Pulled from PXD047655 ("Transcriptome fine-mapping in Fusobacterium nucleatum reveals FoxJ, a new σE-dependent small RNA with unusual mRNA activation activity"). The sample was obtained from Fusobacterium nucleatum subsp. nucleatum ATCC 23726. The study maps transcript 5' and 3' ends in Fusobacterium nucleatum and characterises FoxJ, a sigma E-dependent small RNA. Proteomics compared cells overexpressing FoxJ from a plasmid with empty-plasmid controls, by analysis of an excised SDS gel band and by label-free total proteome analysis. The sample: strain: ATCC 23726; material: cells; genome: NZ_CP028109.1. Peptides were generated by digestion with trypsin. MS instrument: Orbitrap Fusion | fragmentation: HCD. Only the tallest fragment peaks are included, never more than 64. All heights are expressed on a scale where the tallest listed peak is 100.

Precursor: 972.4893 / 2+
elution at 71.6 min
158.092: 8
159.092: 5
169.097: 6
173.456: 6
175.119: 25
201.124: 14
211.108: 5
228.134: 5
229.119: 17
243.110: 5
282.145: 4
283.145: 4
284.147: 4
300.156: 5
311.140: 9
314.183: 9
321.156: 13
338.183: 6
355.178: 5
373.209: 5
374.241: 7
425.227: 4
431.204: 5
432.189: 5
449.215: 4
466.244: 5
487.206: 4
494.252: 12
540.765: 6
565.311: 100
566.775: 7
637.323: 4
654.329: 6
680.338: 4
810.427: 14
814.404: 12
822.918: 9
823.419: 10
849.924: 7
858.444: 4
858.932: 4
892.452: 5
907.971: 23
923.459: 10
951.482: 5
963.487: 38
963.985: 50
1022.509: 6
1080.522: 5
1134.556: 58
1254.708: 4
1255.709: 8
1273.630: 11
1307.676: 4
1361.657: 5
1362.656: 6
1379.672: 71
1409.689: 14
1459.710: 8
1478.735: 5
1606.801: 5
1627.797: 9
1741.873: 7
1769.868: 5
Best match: EVAPAWRPNGSVDVQYR
Posterior probability: 99%
Not ruled out: -
Modified residues: none
Calculated monoisotopic mass: 1942.9650 Da
Backbone bonds with an ion: 11 of 16
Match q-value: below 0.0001
Source protein: Major outer membrane protein (HMPREF0397_1003, D5RCR8)
Protein positions: 49-65
Protein's organism: Fusobacterium nucleatum
Neutral mass: 1942.964 Da
Residues whose order the peaks leave open: P4-W6, P8-N9, G10-V12
Peaks accounted for: 175.119 -> y1, 338.183 -> y2, 466.244 -> y3, 565.311 -> y4, 680.338 -> y5, 923.459 -> y8, 1134.556 -> y10, 822.918 -> y14^2+, 858.444 -> y15^2+, 907.971 -> y16^2+, 229.119 -> b2, 300.156 -> b3, 654.329 -> b6, 810.427 -> b7, 1379.672 -> b13, 1478.735 -> b14, 1606.801 -> b15, 1769.868 -> b16, 158.092 -> y1-NH3, 321.156 -> y2-NH3, 449.215 -> y3-NH3, 1273.630 -> y11-NH3, 637.323 -> y11-NH3^2+, 1459.710 -> y12-NH3, 1627.797 -> y14-NH3, 814.404 -> y14-NH3^2+, 849.924 -> y15-NH3^2+, 211.108 -> b2-H2O, 282.145 -> b3-H2O, 1361.657 -> b13-H2O, 1362.656 -> b13-NH3, 201.124 -> a2, 1741.873 -> a16, 963.487 -> parent-H2O^2+, 963.985 -> parent-NH3^2+, 169.097 -> AP internal, 228.134 -> VQ internal, 355.178 -> PAW internal, 425.227 -> RPNG internal, 159.092 -> imm(W), 823.419 -> y14^2+ iso1